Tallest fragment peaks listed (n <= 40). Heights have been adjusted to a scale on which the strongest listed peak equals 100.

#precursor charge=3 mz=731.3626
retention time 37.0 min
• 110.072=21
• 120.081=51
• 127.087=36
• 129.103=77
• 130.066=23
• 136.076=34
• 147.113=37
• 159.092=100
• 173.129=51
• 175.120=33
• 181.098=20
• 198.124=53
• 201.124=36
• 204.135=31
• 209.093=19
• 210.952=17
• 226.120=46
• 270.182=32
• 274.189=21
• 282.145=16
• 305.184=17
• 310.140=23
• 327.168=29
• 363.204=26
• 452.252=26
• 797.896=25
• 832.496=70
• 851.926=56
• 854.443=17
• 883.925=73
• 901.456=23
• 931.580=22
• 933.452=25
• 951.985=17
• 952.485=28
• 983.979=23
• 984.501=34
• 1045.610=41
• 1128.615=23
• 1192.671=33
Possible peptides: {"[Delta:H(2)C(2)]-QATVGDINTERPGM[Oxidation]LDFTGK": "30%", "[Delta:H(2)C(2)]-QATVGDINTERP[Oxidation]GMLDFTGK": "5%"}
Identified fragments (top candidate): 120.081 (Imm-F), 127.087 (a1), 129.103 (y1-H2O), 147.113 (y1), 198.124 (a2), 204.135 (y2), 209.093 (b2-NH3), 226.120 (b2), 305.184 (y3), 310.140 (b3-NH3), 327.168 (b3), 452.252 (y4), 797.896 (y14++), 851.926 (y16-CH4SO++), 883.925 (y16++), 901.456 (y17-CH4SO++), 933.452 (y17++), 951.985 (y18-CH4SO++), 952.485 (y18-CH4SO++ isotope), 983.979 (y18++)

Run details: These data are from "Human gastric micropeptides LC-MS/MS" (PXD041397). Sample from Homo sapiens. Noncanonical micropeptides were sought in human gastric tissues and cell lines using ultrafiltration-based LC-MS/MS. Normal and gastric cancer tissues, plus cell lines, were fractionated by molecular weight cutoff. Protein cleavage by trypsin. Analysis was carried out on Orbitrap Fusion Lumos.